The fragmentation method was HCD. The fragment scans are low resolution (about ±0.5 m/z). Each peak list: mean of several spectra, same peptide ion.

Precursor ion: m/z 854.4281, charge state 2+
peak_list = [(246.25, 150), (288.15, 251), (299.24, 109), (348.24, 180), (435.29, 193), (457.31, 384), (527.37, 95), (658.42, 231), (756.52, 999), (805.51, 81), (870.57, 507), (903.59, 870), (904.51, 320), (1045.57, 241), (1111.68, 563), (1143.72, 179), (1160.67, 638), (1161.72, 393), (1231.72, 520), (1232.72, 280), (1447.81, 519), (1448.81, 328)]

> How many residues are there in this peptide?
The peptide has 14 residues.

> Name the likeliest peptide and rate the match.
- IFSEAQEFYHPIAR	99%

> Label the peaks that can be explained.
y2	246.25
b3	348.24
b6-H2O	658.42
y6	756.52
b7	805.51
y7	903.59
y7 M+1	904.51
y9-NH3	1143.72
y9	1160.67
y9 M+1	1161.72
y10	1231.72
y10 M+1	1232.72
y12	1447.81
y12 M+1	1448.81

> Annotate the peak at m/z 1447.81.
Peak at m/z 1447.81, assigned y12: the last 12 residues (SEAQEFYHPIAR), charge 1+.

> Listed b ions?
b3 and b7.